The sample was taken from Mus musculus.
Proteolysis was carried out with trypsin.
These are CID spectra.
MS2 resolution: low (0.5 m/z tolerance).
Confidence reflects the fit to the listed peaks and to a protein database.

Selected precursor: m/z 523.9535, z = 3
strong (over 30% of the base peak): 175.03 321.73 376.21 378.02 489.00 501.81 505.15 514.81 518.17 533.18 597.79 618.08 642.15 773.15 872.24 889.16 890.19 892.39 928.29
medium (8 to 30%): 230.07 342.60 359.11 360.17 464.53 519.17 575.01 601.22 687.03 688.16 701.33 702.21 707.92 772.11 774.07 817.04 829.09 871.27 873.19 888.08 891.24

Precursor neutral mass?
1568.839 Da = 3 × (m/z − 1.00728).

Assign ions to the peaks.
mz,ion
376.21,y1 +K[TMT6plex]
505.15,y2 +E
642.15,y3 +H
321.73,y3²⁺
618.08,b3 +[TMT6plex]-EVC[Carbamidomethyl]
829.09,b5 +PN
928.29,b6 +V
464.53,b6²⁺
533.18,b7²⁺ +H
597.79,b8²⁺ +E
359.11,b1 or y1-NH3
518.17,precursor-H2O³⁺

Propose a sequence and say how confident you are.
* [TMT6plex]-EVC[Carbamidomethyl]PNVHEK[TMT6plex]: confident

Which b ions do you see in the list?
b3, b5, b6, b7 and b8.

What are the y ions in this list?
y1, y2 and y3.